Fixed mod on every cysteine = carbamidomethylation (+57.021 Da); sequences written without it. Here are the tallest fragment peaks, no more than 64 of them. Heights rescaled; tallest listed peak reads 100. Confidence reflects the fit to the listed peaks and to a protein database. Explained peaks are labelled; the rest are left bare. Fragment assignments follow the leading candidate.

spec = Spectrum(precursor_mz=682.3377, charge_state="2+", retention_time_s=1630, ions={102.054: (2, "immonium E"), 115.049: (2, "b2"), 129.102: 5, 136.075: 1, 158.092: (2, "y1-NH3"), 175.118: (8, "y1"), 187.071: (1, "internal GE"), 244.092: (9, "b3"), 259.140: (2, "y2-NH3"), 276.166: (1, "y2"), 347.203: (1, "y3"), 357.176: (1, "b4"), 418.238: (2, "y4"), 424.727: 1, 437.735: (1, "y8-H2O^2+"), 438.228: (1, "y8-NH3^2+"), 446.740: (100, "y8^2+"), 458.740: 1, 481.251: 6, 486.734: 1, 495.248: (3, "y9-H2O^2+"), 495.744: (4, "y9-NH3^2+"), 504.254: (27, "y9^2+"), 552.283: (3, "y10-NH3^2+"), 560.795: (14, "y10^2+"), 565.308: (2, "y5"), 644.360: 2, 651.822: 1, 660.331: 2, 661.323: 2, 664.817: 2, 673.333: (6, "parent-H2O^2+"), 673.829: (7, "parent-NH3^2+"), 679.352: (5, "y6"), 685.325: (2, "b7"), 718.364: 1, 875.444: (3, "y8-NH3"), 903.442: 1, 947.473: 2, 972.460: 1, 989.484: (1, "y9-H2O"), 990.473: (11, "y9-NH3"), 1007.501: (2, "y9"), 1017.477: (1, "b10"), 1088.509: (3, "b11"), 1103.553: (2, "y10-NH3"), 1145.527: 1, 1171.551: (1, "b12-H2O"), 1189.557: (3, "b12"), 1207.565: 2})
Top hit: GGELN[Deamidated]GRNFAATR [near certain]
Chemical formula: C56H90N20O20
Calculated monoisotopic mass: 1362.6640 Da
Precursor mass error: -2.3 ppm
Intensity explained: 87%
Backbone bonds with an ion: 10 of 12
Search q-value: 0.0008
Observed mass: 1362.661 Da

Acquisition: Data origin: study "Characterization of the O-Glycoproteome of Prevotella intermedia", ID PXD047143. The material is from Prevotella intermedia ATCC 25611 = DSM 20706. Sample details: strain: ATCC 25611. Protease used: trypsin. Measurements were performed with Orbitrap Fusion Lumos as the instrument.